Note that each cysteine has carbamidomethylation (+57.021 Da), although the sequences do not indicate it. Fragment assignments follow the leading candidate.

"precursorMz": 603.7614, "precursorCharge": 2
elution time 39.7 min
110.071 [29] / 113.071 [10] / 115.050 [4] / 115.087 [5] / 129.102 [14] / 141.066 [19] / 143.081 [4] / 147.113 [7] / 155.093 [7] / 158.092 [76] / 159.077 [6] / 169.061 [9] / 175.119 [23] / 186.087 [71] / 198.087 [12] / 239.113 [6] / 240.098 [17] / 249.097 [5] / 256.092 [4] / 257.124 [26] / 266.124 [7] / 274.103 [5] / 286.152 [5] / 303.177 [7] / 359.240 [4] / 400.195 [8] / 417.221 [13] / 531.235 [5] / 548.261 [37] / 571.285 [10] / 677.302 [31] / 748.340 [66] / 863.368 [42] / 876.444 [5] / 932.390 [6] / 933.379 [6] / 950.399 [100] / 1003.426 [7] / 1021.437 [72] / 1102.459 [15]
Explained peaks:
| m/z | ion |
|---|---|
| 175.119 | y1 |
| 303.177 | y2 |
| 417.221 | y3 |
| 548.261 | y4 |
| 677.302 | y5 |
| 748.340 | y6 |
| 863.368 | y7 |
| 950.399 | y8 |
| 1021.437 | y9 |
| 186.087 | b2 |
| 257.124 | b3 |
| 286.152 | y2-NH3 |
| 400.195 | y3-NH3 |
| 531.235 | y4-NH3 |
| 932.390 | y8-H2O |
| 933.379 | y8-NH3 |
| 1003.426 | y9-H2O |
| 169.061 | b2-NH3 |
| 239.113 | b3-H2O |
| 240.098 | b3-NH3 |
| 158.092 | a2 |
| 115.087 | int. AA-CO |
| 141.066 | int. AS-H2O |
| 143.081 | int. AA |
| 159.077 | int. AS |
| 256.092 | int. ASD-H2O |
| 274.103 | int. ASD |
Peptide call: NAASDAEMNQR
Chance of being right: 99%
Molecular formula: C45H75N17O20S; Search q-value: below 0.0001; Protein: A-kinase anchor protein 13 (Akap13, E9Q394); Protein positions: 1538-1548; Organism: Mus musculus

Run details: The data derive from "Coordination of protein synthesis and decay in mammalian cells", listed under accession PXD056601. The sample under study is from Mus musculus. Enzymatic digestion was performed using trypsin. Fragmentation: HCD; instrument: Orbitrap Exploris 480.